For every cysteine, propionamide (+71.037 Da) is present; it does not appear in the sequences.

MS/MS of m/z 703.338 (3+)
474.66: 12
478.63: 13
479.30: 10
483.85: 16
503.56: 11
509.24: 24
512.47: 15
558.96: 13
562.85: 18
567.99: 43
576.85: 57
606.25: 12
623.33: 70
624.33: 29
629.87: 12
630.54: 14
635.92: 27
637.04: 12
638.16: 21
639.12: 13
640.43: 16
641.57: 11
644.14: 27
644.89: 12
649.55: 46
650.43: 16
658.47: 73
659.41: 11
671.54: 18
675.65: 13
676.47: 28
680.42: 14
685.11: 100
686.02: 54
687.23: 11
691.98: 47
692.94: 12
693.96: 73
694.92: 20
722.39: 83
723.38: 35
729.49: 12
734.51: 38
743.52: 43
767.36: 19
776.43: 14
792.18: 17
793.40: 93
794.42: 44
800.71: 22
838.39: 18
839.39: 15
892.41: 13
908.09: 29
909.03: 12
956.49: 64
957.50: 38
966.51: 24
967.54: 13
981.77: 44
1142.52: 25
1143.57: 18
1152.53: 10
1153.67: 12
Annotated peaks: {"483.85": "b_9 2+", "509.24": "y_4", "512.47": "b_10 2+", "576.85": "b_11 2+", "606.25": "y_5-NH3", "623.33": "y_5", "624.33": "y_5 isotope", "635.92": "y_11 2+", "658.47": "b_12 2+", "671.54": "y_12 2+", "693.96": "b_13 2+", "722.39": "y_6", "723.38": "y_6 isotope", "734.51": "b_14-H2O 2+", "743.52": "b_14 2+", "767.36": "b_7", "776.43": "y_7-NH3", "793.40": "y_7", "794.42": "y_7 isotope", "838.39": "b_8", "908.09": "b_17 2+", "956.49": "y_8", "957.50": "y_8 isotope", "966.51": "b_9", "967.54": "b_9 isotope", "981.77": "b_18 2+", "1142.52": "y_10", "1143.57": "y_10 isotope", "1152.53": "b_11"}
Interpretation: TTHQGLEAQGEYAVNSQFK - 0.99
Formula: C91H138N26O32; Explained intensity: 59%; Backbone bonds with an ion: 11 of 18; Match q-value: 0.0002; Order not fixed by the main ion series: T1-E7, S16-Q17

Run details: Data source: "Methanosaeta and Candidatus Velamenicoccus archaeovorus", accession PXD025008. Recorded for this sample: run type: fraction series; organism: Methanosaeta and Candidatus Velamenicoccus archaeovorus (enrichment culture); material: cells; medium: methanogenic medium with limonene as carbon source; extract: 10 000 S pellet (10kS cells); fraction: gel slice 04. The proteins underwent trypsin digestion. Acquisition: CID on LTQ Orbitrap Velos. Fragment masses are of low resolution, good to about 0.5 m/z.